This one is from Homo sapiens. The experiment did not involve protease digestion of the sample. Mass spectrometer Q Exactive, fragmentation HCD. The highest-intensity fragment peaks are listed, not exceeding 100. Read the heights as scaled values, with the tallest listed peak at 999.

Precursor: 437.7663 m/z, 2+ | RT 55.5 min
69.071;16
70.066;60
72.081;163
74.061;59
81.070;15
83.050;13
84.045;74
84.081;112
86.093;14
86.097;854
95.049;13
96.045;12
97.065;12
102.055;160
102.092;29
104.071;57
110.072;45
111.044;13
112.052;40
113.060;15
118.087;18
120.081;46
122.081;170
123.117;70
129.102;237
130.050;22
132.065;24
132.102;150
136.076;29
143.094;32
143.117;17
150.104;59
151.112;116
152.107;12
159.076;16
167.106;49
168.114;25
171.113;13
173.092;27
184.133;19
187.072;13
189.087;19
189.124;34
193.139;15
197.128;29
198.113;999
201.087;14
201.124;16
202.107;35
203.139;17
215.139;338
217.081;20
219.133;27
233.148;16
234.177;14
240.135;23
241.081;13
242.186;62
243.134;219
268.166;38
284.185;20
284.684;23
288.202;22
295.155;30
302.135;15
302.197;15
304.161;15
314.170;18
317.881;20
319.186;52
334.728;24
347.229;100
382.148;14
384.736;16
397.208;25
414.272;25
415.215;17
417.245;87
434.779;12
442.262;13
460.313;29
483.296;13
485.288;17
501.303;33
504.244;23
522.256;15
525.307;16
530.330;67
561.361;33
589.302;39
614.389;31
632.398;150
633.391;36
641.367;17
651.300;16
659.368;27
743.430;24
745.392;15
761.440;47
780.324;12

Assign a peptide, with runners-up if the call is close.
{"LEATIKSL": "high"}

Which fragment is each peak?
132.102 is y1, 219.133 is y2, 347.229 is y3, 460.313 is y4, 561.361 is y5, 632.398 is y6, 761.440 is y7, 243.134 is b2, 314.170 is b3, 415.215 is b4, 743.430 is b7, 201.124 is y2-H2O, 614.389 is y6-H2O, 397.208 is b4-H2O, 215.139 is a2, 302.135 is int(EAT), 414.272 is int(ATIK), 74.061 is T immonium, 84.045 is E-H2O immonium, 84.081 is K-NH3 immonium, 86.097 is L/I immonium, 102.055 is E immonium